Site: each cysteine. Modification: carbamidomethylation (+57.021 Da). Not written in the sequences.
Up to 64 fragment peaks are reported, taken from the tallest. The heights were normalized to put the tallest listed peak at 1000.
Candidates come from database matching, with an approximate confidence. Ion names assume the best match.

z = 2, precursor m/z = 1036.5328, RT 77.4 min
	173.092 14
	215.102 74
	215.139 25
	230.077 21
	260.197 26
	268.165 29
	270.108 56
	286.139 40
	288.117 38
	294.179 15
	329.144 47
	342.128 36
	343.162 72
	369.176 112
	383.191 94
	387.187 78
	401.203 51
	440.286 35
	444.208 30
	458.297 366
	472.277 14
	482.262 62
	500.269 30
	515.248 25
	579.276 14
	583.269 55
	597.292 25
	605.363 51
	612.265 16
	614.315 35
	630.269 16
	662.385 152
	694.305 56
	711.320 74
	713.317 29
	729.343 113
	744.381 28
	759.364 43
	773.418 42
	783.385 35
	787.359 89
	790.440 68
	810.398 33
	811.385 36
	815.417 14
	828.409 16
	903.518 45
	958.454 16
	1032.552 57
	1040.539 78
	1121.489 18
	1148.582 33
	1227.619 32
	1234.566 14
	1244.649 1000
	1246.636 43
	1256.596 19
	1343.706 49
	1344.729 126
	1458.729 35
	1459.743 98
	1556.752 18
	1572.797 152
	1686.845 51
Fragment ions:
* 260.20 = y2
* 458.30 = y4
* 605.36 = y5
* 662.39 = y6
* 790.44 = y7
* 903.52 = y8
* 1032.55 = y9
* 1244.65 = y11
* 1343.71 = y12
* 1458.73 = y13
* 1572.80 = y14
* 215.10 = b2
* 286.14 = b3
* 387.19 = b4
* 500.27 = b5
* 614.32 = b6
* 729.34 = b7
* 828.41 = b8
* 440.29 = y4-18
* 773.42 = y7-17
* 1227.62 = y11-17
* 369.18 = b4-18
* 482.26 = b5-18
* 597.29 = b6-17
* 711.32 = b7-18
* 810.40 = b8-18
* 811.39 = b8-17
* 472.28 = a5
* 173.09 = int AT
* 215.14 = int TL
* 230.08 = int ND
* 270.11 = int DAT-18
* 288.12 = int DAT
* 329.14 = int NDV
* 342.13 = int PDE
* 343.16 = int LND
* 401.20 = int DATL
* 444.21 = int TLND
* 583.27 = int PDEIQ
Best match: VDATLNDVPDEIQGFPTIK 0.99
Share of listed intensity explained: 76%; Protein: Protein disulfide-isomerase (SMACR_00384, A0A8S8ZR77); Species: Sordaria macrospora; Observed mass: 2071.051 Da

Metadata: Material from Sordaria macrospora was analysed. Conditions of this sample: strain: R19027 (wild type); genotype: wild type; genome: PRJNA391581; material: mycelium; time: 7 days; medium: BMM liquid medium; method: trypsin digestion, pH 8. Digestion was done with trypsin.